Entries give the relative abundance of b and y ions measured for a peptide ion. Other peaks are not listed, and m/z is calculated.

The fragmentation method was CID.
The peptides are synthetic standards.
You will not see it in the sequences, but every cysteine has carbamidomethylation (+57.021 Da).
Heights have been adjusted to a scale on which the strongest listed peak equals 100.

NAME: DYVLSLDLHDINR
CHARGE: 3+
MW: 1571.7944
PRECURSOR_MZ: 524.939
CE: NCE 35
Ion m/z | Rel. Int. | assignment
--- | --- | ---
175.119 | 6 | y1
259.140 | 1 | y4++
279.098 | 20 | b2
289.162 | 1 | y2
327.670 | 1 | y5++
378.166 | 17 | b3
384.212 | 2 | y6++
402.246 | 1 | y3
441.725 | 5 | y7++
491.250 | 7 | b4
498.267 | 6 | y8++
517.273 | 10 | y4
528.772 | 2 | b9++
541.783 | 38 | y9++
578.282 | 2 | b5
586.285 | 5 | b10++
598.325 | 100 | y10++
642.827 | 2 | b11++
647.859 | 66 | y11++
654.332 | 2 | y5
691.366 | 4 | b6
729.391 | 1 | y12++
767.416 | 1 | y6
806.393 | 19 | b7
882.443 | 1 | y7
919.477 | 1 | b8
995.527 | 1 | y8
1056.536 | 6 | b9
1171.563 | 1 | b10
1284.647 | 1 | b11

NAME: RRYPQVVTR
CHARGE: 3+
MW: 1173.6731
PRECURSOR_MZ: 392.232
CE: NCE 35
Ion m/z | Rel. Int. | assignment
--- | --- | ---
157.108 | 19 | b2++
175.119 | 38 | y1
188.121 | 3 | y3++
237.655 | 3 | y4++
238.640 | 11 | b3++
276.167 | 20 | y2
287.166 | 14 | b4++
301.685 | 1 | y5++
313.210 | 11 | b2
350.211 | 18 | y6++
351.196 | 26 | b5++
375.235 | 100 | y3
400.730 | 19 | b6++
450.264 | 56 | b7++
474.303 | 73 | y4
476.273 | 6 | b3
500.788 | 49 | b8++
509.793 | 73 | y8++
573.326 | 11 | b4
602.362 | 11 | y5
699.415 | 22 | y6
701.384 | 1 | b5
800.453 | 1 | b6
862.478 | 8 | y7

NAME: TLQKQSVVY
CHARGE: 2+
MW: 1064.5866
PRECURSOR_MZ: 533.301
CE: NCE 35
Ion m/z | Rel. Int. | assignment
--- | --- | ---
182.081 | 28 | y1
215.139 | 15 | b2
281.150 | 54 | y2
300.179 | 1 | b5++
343.198 | 7 | b3
362.205 | 1 | y6++
380.218 | 3 | y3
393.229 | 15 | b7++
426.235 | 29 | y7++
442.764 | 58 | b8++
467.250 | 4 | y4
471.293 | 5 | b4
482.777 | 4 | y8++
595.309 | 4 | y5
599.351 | 7 | b5
686.383 | 6 | b6
723.404 | 21 | y6
785.452 | 100 | b7
851.462 | 47 | y7
884.520 | 62 | b8

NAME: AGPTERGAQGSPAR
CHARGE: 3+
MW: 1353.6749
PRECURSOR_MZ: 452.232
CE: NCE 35
Ion m/z | Rel. Int. | assignment
--- | --- | ---
129.066 | 2 | b2
172.108 | 1 | y3++
175.119 | 3 | y1
215.624 | 1 | y4++
226.119 | 6 | b3
244.135 | 1 | y5++
246.156 | 3 | y2
306.659 | 4 | b6++
308.164 | 14 | y6++
327.166 | 8 | b4
343.209 | 29 | y3
370.688 | 14 | b8++
372.193 | 1 | y8++
430.241 | 17 | y4
434.717 | 68 | b9++
450.244 | 1 | y9++
456.209 | 1 | b5
463.228 | 1 | b10++
487.262 | 74 | y5
506.744 | 12 | b11++
514.765 | 60 | y10++
555.270 | 1 | b12++
565.289 | 54 | y11++
590.789 | 2 | b13++
612.310 | 6 | b6
613.815 | 100 | y12++
615.321 | 42 | y6
642.326 | 21 | y13++
669.331 | 4 | b7
686.358 | 1 | y7
740.369 | 12 | b8
743.379 | 2 | y8
868.427 | 1 | b9
1012.481 | 1 | b11

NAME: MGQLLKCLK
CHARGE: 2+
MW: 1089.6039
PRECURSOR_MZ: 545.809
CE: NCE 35
Ion m/z | Rel. Int. | assignment
--- | --- | ---
189.069 | 5 | b2
260.197 | 10 | y2
317.128 | 55 | b3
331.207 | 2 | y5++
336.199 | 1 | b6++
387.749 | 3 | y6++
416.214 | 8 | b7++
420.228 | 76 | y3
430.212 | 38 | b4
451.778 | 31 | y7++
472.756 | 5 | b8++
480.289 | 72 | y8++
548.323 | 3 | y4
661.407 | 100 | y5
671.391 | 6 | b6
774.491 | 88 | y6
831.422 | 16 | b7
902.549 | 5 | y7
944.506 | 65 | b8
959.571 | 20 | y8

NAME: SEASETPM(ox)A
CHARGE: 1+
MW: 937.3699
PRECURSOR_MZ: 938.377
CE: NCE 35
Ion m/z | Rel. Int. | assignment
--- | --- | ---
288.119 | 1 | b3
334.143 | 100 | y3
375.151 | 1 | b4
435.191 | 27 | y4
504.194 | 1 | b5
564.233 | 3 | y5
605.241 | 10 | b6
651.265 | 4 | y6
702.294 | 1 | b7
722.303 | 9 | y7
849.329 | 9 | b8

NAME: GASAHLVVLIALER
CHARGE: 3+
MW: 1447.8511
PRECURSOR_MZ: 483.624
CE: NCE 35
Ion m/z | Rel. Int. | assignment
--- | --- | ---
129.066 | 1 | b2
175.119 | 14 | y1
209.126 | 2 | y3++
216.098 | 1 | b3
269.143 | 5 | b6++
287.135 | 4 | b4
301.187 | 30 | y5++
304.162 | 26 | y2
318.677 | 25 | b7++
357.729 | 34 | y6++
368.211 | 19 | b8++
407.263 | 11 | y7++
417.246 | 88 | y3
424.194 | 4 | b5
424.753 | 100 | b9++
456.797 | 21 | y8++
481.295 | 1 | b10++
488.283 | 17 | y4
513.340 | 2 | y9++
516.814 | 95 | b11++
537.278 | 9 | b6
573.356 | 34 | b12++
601.367 | 51 | y5
617.388 | 14 | y11++
636.346 | 13 | b7
637.877 | 19 | b13++
660.904 | 9 | y12++
696.422 | 8 | y13++
714.451 | 6 | y6
735.415 | 20 | b8
813.519 | 3 | y7
848.499 | 44 | b9
961.583 | 2 | b10
1032.620 | 2 | b11

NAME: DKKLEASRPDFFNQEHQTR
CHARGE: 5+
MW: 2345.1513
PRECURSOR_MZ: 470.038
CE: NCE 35
Ion m/z | Rel. Int. | assignment
--- | --- | ---
175.119 | 15 | y1
181.100 | 1 | y4+++
205.455 | 1 | b5+++
224.114 | 2 | y5+++
229.134 | 6 | b6+++
243.158 | 6 | b4++
244.129 | 6 | b2
258.145 | 4 | b7+++
266.800 | 5 | y6+++
271.146 | 16 | y4++
276.167 | 9 | y2
307.679 | 4 | b5++
310.179 | 5 | b8+++
342.529 | 16 | b9+++
343.198 | 5 | b6++
353.837 | 7 | y8+++
372.224 | 7 | b3
380.872 | 48 | b10+++
402.860 | 8 | y9+++
404.225 | 32 | y3
429.895 | 20 | b11+++
456.718 | 43 | y7++
473.553 | 6 | y11+++
478.917 | 2 | b12+++
485.308 | 9 | b4
513.291 | 12 | b9++
525.587 | 14 | y12+++
530.252 | 49 | y8++
541.284 | 69 | y4
554.597 | 37 | y13+++
570.804 | 13 | b10++
578.276 | 100 | y14+++
602.632 | 11 | b15+++
603.786 | 51 | y9++
614.351 | 6 | b5
621.291 | 27 | y15+++
644.338 | 21 | b11++
648.318 | 7 | b16+++
658.985 | 10 | y16+++
661.300 | 11 | y10++
670.327 | 9 | y5
685.388 | 4 | b6
691.005 | 4 | b17+++
701.684 | 6 | y17+++
709.826 | 7 | y11++
717.872 | 18 | b12++
724.687 | 1 | b18+++
772.420 | 1 | b7
774.894 | 9 | b13++
798.385 | 4 | y6
838.923 | 4 | b14++
866.911 | 2 | y14++
903.444 | 2 | b15++
912.428 | 1 | y7
931.432 | 1 | y15++
987.974 | 1 | y16++
1059.497 | 1 | y8
1140.601 | 1 | b10

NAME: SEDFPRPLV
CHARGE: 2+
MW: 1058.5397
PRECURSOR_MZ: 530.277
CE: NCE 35
Ion m/z | Rel. Int. | assignment
--- | --- | ---
217.082 | 19 | b2
231.170 | 1 | y2
328.223 | 10 | y3
332.109 | 27 | b3
364.726 | 1 | y6++
366.669 | 1 | b6++
415.196 | 1 | b7++
422.240 | 1 | y7++
471.738 | 28 | b8++
479.177 | 40 | b4
484.324 | 12 | y4
576.230 | 4 | b5
581.377 | 100 | y5
728.445 | 19 | y6
732.331 | 13 | b6
829.384 | 1 | b7
843.472 | 48 | y7
942.468 | 5 | b8
972.515 | 1 | y8

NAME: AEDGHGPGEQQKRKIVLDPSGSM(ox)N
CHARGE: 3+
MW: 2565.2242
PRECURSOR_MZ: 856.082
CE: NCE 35
Ion m/z | Rel. Int. | assignment
--- | --- | ---
280.096 | 1 | y2
316.114 | 1 | b3
332.638 | 1 | b7++
361.149 | 1 | b8++
367.128 | 1 | y3
373.135 | 1 | b4
424.150 | 1 | y4
489.699 | 1 | b10++
510.194 | 3 | b5
511.182 | 1 | y5
553.729 | 1 | b11++
567.216 | 3 | b6
608.234 | 34 | y6
617.776 | 1 | b12++
721.290 | 1 | b8
723.261 | 4 | y7
730.898 | 1 | y13++
759.874 | 1 | b14++
794.927 | 1 | y14++
816.416 | 3 | b15++
836.345 | 3 | y8
850.333 | 1 | b9
922.492 | 9 | b17++
923.478 | 2 | y16++
935.414 | 1 | y9
951.989 | 1 | y17++
978.391 | 1 | b10
980.006 | 100 | b18++
1000.515 | 4 | y18++
1029.026 | 9 | y19++
1048.498 | 1 | y10
1072.048 | 2 | b20++
1097.555 | 1 | y20++
1100.559 | 3 | b21++
1106.450 | 1 | b11
1126.066 | 1 | y21++
1144.075 | 4 | b22++
1176.593 | 1 | y11
1217.593 | 1 | b23++
1234.545 | 1 | b12
1390.646 | 1 | b13
1588.848 | 1 | y14

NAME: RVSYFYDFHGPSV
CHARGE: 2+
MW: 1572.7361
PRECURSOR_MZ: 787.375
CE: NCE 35
Ion m/z | Rel. Int. | assignment
--- | --- | ---
256.177 | 1 | b2
302.171 | 7 | y3
322.164 | 1 | y6++
343.209 | 1 | b3
359.193 | 11 | y4
408.706 | 1 | b6++
461.209 | 1 | y8++
466.219 | 1 | b7++
496.251 | 12 | y5
506.272 | 3 | b4
608.283 | 20 | b9++
616.275 | 1 | y10++
636.793 | 32 | b10++
643.320 | 39 | y6
653.341 | 7 | b5
685.320 | 8 | b11++
709.325 | 1 | y12++
728.836 | 17 | b12++
758.347 | 6 | y7
816.404 | 8 | b6
921.410 | 4 | y8
931.431 | 100 | b7
1068.479 | 3 | y9
1078.499 | 39 | b8
1215.558 | 56 | b9
1231.542 | 1 | y10
1272.580 | 26 | b10
1318.574 | 1 | y11
1417.642 | 1 | y12

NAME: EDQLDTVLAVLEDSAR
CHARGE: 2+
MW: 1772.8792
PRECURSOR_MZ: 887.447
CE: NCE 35
Ion m/z | Rel. Int. | assignment
--- | --- | ---
333.188 | 5 | y3
373.135 | 3 | b3
448.215 | 12 | y4
486.219 | 2 | b4
577.258 | 40 | y5
587.327 | 1 | y11++
601.246 | 4 | b5
644.841 | 1 | y12++
690.342 | 100 | y6
701.383 | 1 | y13++
702.294 | 5 | b6
765.412 | 18 | y14++
789.410 | 54 | y7
801.362 | 24 | b7
860.447 | 63 | y8
914.447 | 23 | b8
973.531 | 78 | y9
985.484 | 32 | b9
1072.600 | 20 | y10
1084.552 | 52 | b10
1173.647 | 15 | y11
1197.636 | 23 | b11
1288.674 | 20 | y12
1326.679 | 10 | b12
1401.758 | 8 | y13
1441.706 | 5 | b13
1528.738 | 3 | b14
1529.817 | 2 | y14
1599.775 | 2 | b15